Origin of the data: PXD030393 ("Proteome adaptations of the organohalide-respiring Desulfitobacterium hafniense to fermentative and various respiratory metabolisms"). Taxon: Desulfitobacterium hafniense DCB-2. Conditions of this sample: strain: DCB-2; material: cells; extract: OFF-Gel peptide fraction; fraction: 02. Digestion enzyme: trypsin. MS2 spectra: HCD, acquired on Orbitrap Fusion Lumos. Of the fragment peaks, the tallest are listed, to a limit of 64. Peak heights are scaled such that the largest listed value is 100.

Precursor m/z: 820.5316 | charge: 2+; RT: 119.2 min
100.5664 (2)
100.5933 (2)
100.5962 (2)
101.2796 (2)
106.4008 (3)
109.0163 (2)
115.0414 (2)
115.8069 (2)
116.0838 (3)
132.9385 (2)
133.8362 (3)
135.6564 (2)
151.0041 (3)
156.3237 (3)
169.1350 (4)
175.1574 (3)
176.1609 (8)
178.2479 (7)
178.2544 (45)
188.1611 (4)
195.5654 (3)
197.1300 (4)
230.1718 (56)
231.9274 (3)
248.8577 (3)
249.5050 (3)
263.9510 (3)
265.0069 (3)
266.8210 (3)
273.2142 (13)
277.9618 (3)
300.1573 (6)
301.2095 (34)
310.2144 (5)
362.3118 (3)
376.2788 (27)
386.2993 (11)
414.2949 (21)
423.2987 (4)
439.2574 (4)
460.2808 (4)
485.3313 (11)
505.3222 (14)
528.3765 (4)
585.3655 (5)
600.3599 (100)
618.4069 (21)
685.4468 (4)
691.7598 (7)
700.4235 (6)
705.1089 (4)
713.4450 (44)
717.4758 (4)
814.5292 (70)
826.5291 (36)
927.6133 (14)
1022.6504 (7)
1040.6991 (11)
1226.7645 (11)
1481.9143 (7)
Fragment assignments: internal-PV-28 169.1350 | internal-PV 197.1300 | intact tag 230.1718 | a1 273.2142 | internal-IAD 300.1573 | b1 301.2095 | internal-LPV 310.2144 | y1 376.2788 | a2 386.2993 | b2 414.2949 | internal-ILPV 423.2987 | internal-DILP 439.2574 | b3 485.3313 | y2 505.3222 | b4 600.3599 | y3 618.4069 | a5 685.4468 | b5 713.4450 | y4 717.4758 | y5 814.5292 | b6 826.5291 | y6 927.6133 | b8 1022.6504 | y7 1040.6991 | y9 1226.7645
Putative IDs: {"[TMT6plex]-AIADILPVLEK[TMT6plex]": 0.99}
PTMs: a TMT 6/10/11-plex tag on the N-terminus and a TMT 6/10/11-plex tag on K11
Mass error: +9.8 ppm
Intensity explained: 77%
Backbone bonds with an ion: 10 of 10
Protein match: Chaperonin GroEL (groEL, B8FNT7)
Organism: Desulfitobacterium hafniense
Termini: one end was not made by the enzyme